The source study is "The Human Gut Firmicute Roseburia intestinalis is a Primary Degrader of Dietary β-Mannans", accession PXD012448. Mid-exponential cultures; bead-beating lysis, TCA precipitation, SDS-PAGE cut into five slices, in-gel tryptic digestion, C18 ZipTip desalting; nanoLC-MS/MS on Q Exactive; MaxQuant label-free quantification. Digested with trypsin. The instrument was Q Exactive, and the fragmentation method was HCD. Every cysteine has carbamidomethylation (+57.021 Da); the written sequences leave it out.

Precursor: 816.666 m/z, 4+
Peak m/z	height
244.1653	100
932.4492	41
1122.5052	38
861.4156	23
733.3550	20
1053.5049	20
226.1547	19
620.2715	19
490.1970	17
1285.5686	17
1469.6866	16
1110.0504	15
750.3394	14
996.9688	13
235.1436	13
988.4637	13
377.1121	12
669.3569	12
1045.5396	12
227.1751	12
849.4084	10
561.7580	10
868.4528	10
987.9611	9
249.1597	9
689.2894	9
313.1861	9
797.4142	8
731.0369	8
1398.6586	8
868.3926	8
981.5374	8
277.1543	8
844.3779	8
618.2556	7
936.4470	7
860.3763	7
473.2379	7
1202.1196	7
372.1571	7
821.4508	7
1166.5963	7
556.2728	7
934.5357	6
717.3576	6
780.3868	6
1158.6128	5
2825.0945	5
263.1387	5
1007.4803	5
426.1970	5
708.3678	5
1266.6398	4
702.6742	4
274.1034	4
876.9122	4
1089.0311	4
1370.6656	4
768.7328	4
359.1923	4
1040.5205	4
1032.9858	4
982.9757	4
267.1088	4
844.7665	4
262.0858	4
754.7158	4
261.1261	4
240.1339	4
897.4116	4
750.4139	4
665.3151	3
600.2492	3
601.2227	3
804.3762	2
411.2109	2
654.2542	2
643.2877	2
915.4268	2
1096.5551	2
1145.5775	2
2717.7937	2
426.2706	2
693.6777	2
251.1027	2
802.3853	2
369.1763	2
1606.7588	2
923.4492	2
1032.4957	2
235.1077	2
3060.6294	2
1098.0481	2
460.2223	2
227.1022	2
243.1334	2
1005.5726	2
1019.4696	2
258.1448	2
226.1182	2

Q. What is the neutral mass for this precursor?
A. Take the m/z, subtract 1.00728, multiply what remains by 4, and you get 3262.635 Da.

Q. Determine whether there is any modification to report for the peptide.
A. Yes, it has oxidation on M24.

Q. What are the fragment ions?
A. 244.17 [y_2 +PK] | 359.19 [y_3 +D] | 473.24 [y_4 +N] | 620.27 [y_5 +M(+15.99)] | 733.36 [y_6 +I] | 861.42 [y_7 +Q] | 932.45 [y_8 +A] | 1045.54 [y_9 +L] | 1158.61 [y_10 +L] | 263.14 [b_2 +YV] | 750.34 [b_6] | 849.41 [b_7 +V] | 936.45 [b_8 +S] | 1007.48 [b_9 +A] | 1122.51 [b_10 +D] | 561.76 [b_10²⁺] | 1285.57 [b_11 +Y] | 643.29 [b_11²⁺] | 1398.66 [b_12 +I] | 1469.69 [b_13 +A] | 1606.76 [b_14 +H] | 868.39 [b_15²⁺ +E] | 996.97 [b_17²⁺ +KE] | 1053.50 [b_18²⁺ +I] | 702.67 [b_18³⁺] | 1110.05 [b_19²⁺ +L] | 1166.60 [b_20²⁺ +L] | 1202.12 [b_21²⁺ +A] | 226.15 [y_2-H2O] | 556.27 [y_5-CH4SO] | 669.36 [y_6-CH4SO] | 797.41 [y_7-CH4SO] | 844.38 [y_7-NH3] | 868.45 [y_8-CH4SO] | 915.43 [y_8-NH3] | 981.54 [y_9-CH4SO] | 1370.67 [y_24-H2O²⁺] | 923.45 [b_16-H2O²⁺] | 987.96 [b_17-H2O²⁺] | 988.46 [b_17-NH3²⁺] | 235.14 [a_2] | 227.18 [internal IL] | 240.13 [internal EK-H2O] | 243.13 [internal EI] | 249.16 [internal YI-CO] | 258.14 [internal EK] | 261.13 [internal IM(+15.99)] | 262.09 [internal M(+15.99)N] | 267.11 [internal HE] | 274.10 [internal SAD] | 277.15 [internal YI] | 313.19 [internal LAQ] | 377.11 [internal M(+15.99)ND] | 426.27 [internal LLAQ] | 460.22 [internal AQIM(+15.99)] | 490.20 [internal IM(+15.99)ND]

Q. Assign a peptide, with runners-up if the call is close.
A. YVSRDEVSADYIAHEKEILLAQIM(+15.99)NDPK
Probability: 99%